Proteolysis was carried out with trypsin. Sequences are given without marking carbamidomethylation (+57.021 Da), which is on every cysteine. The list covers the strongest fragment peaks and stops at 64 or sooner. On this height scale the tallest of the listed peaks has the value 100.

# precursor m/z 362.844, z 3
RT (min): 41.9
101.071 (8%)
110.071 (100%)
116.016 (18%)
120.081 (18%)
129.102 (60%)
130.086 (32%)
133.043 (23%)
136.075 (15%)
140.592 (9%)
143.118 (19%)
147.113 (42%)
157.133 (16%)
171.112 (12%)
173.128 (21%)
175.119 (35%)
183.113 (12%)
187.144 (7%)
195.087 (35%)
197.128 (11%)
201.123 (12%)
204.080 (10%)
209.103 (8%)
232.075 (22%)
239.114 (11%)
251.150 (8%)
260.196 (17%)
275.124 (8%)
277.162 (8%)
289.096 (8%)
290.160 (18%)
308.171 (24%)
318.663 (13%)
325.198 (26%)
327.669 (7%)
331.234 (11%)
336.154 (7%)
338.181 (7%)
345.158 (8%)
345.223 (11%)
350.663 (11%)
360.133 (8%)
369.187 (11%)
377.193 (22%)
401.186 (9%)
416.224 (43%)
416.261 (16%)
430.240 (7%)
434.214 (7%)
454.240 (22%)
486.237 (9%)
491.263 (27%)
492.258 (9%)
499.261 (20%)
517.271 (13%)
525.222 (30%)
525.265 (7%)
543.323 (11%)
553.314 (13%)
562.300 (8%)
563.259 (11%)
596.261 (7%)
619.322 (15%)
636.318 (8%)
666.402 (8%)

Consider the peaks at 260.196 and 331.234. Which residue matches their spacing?
Gap 71.038: alanine (A), residue mass 71.037.

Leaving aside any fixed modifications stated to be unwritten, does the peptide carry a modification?
None.

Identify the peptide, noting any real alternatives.
HGICGACAIK (very high)

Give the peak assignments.
y1 147.113, y2 260.196, y3 331.234, y4 491.263, y5 562.300, y6 619.322, b2 195.087, b3 308.171, b5 525.222, b6 596.261, y1-H2O 129.102, y1-NH3 130.086, b3-H2O 290.160, CGA internal 289.096, CAI internal 345.158, GACA internal 360.133, imm(H) 110.071, imm(C(cam)) 133.043